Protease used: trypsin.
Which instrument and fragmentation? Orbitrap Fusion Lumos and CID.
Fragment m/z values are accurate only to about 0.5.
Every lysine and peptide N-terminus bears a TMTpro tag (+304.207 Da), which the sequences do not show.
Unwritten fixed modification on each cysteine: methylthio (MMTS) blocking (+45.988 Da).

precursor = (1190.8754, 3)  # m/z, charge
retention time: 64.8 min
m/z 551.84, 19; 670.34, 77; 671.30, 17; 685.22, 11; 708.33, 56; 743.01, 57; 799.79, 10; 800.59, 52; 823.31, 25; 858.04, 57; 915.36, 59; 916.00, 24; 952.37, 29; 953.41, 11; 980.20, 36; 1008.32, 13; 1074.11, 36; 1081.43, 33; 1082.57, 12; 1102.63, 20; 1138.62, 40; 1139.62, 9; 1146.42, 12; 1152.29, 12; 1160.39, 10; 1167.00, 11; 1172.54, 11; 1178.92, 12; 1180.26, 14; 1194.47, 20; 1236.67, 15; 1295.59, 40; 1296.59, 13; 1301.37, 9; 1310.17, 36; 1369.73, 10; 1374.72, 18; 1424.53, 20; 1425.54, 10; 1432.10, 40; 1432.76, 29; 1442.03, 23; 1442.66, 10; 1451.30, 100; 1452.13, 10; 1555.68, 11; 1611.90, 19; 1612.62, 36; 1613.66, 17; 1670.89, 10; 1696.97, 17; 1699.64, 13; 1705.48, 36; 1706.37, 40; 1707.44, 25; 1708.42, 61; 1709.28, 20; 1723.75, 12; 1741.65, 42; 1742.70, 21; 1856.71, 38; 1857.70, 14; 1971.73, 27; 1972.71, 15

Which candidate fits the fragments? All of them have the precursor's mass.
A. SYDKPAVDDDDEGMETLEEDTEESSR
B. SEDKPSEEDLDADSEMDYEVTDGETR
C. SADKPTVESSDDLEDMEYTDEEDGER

A: SYDKPAVDDDDEGMETLEEDTEESSR. Matched b and y ions by option: 30 for A, 3 for B and 0 for C.

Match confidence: near certain
What each peak is: 551.84 = b(4)++, 670.34 = b(3), 671.30 = b(3) iso1, 708.33 = y(6), 743.01 = b(8)++, 800.59 = b(9)++, 823.31 = y(7), 858.04 = b(10)++, 915.36 = b(11)++, 952.37 = y(8), 953.41 = y(8) iso1, 980.20 = b(12)++, 1008.32 = b(13)++, 1074.11 = b(14)++, 1081.43 = y(9), 1082.57 = y(9) iso1, 1102.63 = b(4), 1138.62 = b(15)++, 1180.26 = b(16)-H2O++, 1194.47 = y(10), 1236.67 = b(17)-H2O++, 1295.59 = y(11), 1296.59 = y(11) iso1, 1310.17 = b(18)++, 1369.73 = b(7), 1374.72 = b(19)++, 1424.53 = y(12), 1425.54 = y(12) iso1, 1432.10 = b(20)++, 1451.30 = y(23)++, 1555.68 = y(13), 1611.90 = b(23)++, 1612.62 = y(14), 1613.66 = y(14) iso1, 1741.65 = y(15), 1742.70 = y(15) iso1, 1856.71 = y(16), 1857.70 = y(16) iso1, 1971.73 = y(17), 1972.71 = y(17) iso1